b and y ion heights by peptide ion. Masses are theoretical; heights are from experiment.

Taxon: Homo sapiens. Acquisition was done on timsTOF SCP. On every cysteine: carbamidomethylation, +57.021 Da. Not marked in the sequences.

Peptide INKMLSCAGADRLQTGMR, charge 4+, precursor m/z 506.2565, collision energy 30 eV
552.783 = 10000 = y10++
524.272 = 6436 = y9++
431.240 = 6304 = y7++
711.832 = 5479 = y13++
353.189 = 4014 = y6++
488.753 = 3950 = y8++
668.316 = 3884 = y12++
833.895 = 3884 = y15++
768.375 = 3757 = y14++
228.134 = 3503 = b2
588.301 = 3503 = y11++
464.229 = 3184 = y4
487.270 = 3120 = b4
659.324 = 3057 = b12++
592.287 = 2866 = y5
344.197 = 2803 = b6++
356.229 = 2739 = b3
705.371 = 1656 = y6
581.273 = 637 = b11++
687.386 = 573 = b6

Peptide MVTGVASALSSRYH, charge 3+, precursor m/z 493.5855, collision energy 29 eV
649.305 = 10000 = y5
762.389 = 3235 = y6
460.733 = 3115 = y8++
920.458 = 2817 = y8
833.426 = 2620 = y7
332.164 = 2322 = b3
991.496 = 2202 = y9
624.820 = 1687 = y12++
319.140 = 1666 = y2
545.786 = 1548 = y10++
574.296 = 1389 = y11++
496.251 = 1190 = y9++
674.354 = 1111 = y13++
389.185 = 1091 = b4
417.217 = 1071 = y7++
475.241 = 1052 = y3
231.116 = 1031 = b2
646.323 = 952 = b7
562.273 = 893 = y4
325.156 = 853 = y5++
559.291 = 853 = b6
488.254 = 814 = b5
381.698 = 595 = y6++
1090.564 = 595 = y10

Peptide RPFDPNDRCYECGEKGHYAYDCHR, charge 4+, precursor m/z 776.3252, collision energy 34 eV
472.209 = 10000 = y3
834.338 = 7207 = b13++
589.743 = 6543 = y9++
499.744 = 5366 = b8++
516.257 = 5366 = b4
561.233 = 5293 = y8++
962.907 = 5146 = b15++
991.418 = 4707 = b16++
750.299 = 4265 = y5
898.859 = 3823 = b14++
984.399 = 3823 = y7
842.379 = 3677 = b7
725.812 = 3530 = b11++
661.291 = 3381 = b10++
653.791 = 3235 = y10++
821.336 = 3088 = y6
718.312 = 2646 = y11++
587.235 = 2500 = y4
579.759 = 2354 = b9++
1121.458 = 662 = y8